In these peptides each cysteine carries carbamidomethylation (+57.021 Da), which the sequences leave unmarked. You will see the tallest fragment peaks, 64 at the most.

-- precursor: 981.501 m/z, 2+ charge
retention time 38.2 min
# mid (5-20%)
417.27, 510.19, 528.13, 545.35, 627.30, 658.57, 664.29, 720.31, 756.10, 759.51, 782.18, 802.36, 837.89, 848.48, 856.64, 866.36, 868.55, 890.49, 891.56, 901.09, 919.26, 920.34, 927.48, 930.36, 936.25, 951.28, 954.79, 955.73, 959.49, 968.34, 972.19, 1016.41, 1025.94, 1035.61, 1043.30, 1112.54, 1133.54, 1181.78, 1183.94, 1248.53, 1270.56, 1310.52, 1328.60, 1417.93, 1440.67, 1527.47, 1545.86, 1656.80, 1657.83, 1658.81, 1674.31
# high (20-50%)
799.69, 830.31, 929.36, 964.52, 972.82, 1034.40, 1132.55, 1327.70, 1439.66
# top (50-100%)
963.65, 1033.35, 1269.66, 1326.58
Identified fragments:
y3	417.27
y4	545.35
y6	759.51
y8	1033.35
y9	1132.55
y10	1269.66
y11	1326.58
y12	1439.66
y12^2	720.31
y13^2	756.10
y14^2	799.69
y15^2	856.64
b8	830.31
b9	929.36
b10	1043.30
b15^2	837.89
y8-17	1016.41
p-18^2	972.82
b9 M+1	930.36
y8 M+1	1034.40
y9 M+1	1133.54
y10 M+1	1270.56
y11 M+1	1327.70
y12 M+1	1440.67
Likeliest peptide: YSNSALGHVNCTIKELR (0.99)
Mods: only the fixed ones
Molecular formula: C83H136N26O27S
Matched intensity: 54%
Backbone bonds with an ion: 13 of 16
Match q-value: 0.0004

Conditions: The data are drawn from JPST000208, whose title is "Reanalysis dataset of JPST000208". Organism of origin: Homo sapiens. Experimental condition: material: cultured cells; health: colorectal cancer; mixed cell lines: SW480 (non-metastatic) and SW620 (metastatic). Proteins were digested with trypsin. Spectrometer: LTQ Orbitrap Velos. Expect fragment mass errors of up to 0.5 m/z.